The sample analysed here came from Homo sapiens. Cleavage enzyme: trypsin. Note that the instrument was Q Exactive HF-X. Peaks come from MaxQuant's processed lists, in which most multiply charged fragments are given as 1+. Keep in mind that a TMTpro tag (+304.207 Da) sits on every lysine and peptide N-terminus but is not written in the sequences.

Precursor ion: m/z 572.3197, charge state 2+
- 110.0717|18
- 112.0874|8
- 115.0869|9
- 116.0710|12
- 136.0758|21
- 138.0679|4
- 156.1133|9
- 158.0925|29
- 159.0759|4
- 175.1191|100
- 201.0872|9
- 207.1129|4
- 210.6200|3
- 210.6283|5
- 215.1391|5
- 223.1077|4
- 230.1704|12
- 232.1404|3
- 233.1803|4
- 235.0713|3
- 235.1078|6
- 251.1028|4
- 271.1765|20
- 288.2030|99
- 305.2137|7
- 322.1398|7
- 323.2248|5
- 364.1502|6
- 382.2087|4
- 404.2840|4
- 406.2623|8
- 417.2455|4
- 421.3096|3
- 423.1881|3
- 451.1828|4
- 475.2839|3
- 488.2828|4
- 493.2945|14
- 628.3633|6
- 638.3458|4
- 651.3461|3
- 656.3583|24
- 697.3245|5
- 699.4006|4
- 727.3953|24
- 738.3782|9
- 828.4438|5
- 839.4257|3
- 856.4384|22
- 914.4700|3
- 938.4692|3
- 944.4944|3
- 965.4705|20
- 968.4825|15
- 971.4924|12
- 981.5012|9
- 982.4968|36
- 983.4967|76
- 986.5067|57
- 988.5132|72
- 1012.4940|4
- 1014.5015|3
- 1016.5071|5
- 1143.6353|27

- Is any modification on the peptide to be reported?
  No, there is none to report.

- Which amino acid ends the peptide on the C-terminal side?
  Residue: arginine (R).

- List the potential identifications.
  TSYAELR (99%)

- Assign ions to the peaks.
  R-NH3 immonium	112.09
Y immonium	136.08
y1-NH3+	158.09
y1+	175.12
AE internal	201.09
YA-CO internal	207.11
SY-CO internal	223.11
YA internal	235.11
SY internal	251.10
y2-NH3+	271.18
y2+	288.20
whole tag	305.21
SYA internal	322.14
YAE internal	364.15
b1+	406.26
y3+	417.25
SYAE internal	451.18
b2-H2O+	475.28
y4+	488.28
b2+	493.29
a3+	628.36
b3-H2O+	638.35
y5+	651.35
b3+	656.36
a4+	699.40
b4+	727.40
y6+	738.38
a5+	828.44
b5+	856.44
precursor+	1143.64

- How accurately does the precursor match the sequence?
  Theoretical m/z = 572.3201, thus error = -0.7 ppm.

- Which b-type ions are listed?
  b1, b2, b3, b4 and b5.

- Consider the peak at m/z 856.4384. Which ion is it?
  The signal at m/z 856.4384 is annotated b5+: the first 5 residues (TSYAE), charge 1+.

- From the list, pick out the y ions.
  y1, y2, y3, y4, y5 and y6.